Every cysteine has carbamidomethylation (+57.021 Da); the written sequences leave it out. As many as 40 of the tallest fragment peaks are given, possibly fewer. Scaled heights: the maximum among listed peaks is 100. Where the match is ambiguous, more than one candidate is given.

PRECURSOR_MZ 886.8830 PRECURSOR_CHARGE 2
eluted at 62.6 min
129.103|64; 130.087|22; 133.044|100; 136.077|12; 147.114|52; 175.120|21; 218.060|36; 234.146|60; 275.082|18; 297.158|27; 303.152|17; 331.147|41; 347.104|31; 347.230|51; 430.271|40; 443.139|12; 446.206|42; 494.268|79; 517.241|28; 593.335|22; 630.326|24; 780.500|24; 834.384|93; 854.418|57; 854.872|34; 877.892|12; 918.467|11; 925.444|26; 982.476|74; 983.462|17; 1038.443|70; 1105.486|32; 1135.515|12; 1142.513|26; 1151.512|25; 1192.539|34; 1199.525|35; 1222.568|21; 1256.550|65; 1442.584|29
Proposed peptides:
1) LGCGEGGCGACTVM[Oxidation]LSK (confident, 99%)
Theoretical neutral mass: 1771.7361 Da
Precursor error: +8.6 ppm
Explained intensity: 61%
Backbone bonds with an ion: 12 of 16
Protein: Xanthine dehydrogenase/oxidase (XDH, P47989)
Protein positions: 41-57
Precursor neutral mass: 1771.751 Da
Residues the ladder does not order: L1-C3, G4-E5, C11-T12
Interpreted peaks: {"129.103": "y1-H2O", "130.087": "y1-NH3", "133.044": "imm(C(cam))", "147.114": "y1", "218.060": "int. GC", "234.146": "y2", "275.082": "int. GCG", "303.152": "a3", "331.147": "b3", "347.104": "int. CGE", "347.230": "y3", "430.271": "y4-CH4SO", "494.268": "y4", "593.335": "y5", "854.418": "y7", "925.444": "y8", "982.476": "y9", "1142.513": "y10", "1199.525": "y11", "1256.550": "y12"}

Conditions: The specimen is from Homo sapiens. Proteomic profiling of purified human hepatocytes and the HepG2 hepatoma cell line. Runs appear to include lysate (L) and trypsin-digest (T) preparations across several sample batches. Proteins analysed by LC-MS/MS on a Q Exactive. Sample details: method: Q Exactive, LC-MS/MS. Protein digestion was performed with trypsin. Fragmentation: HCD.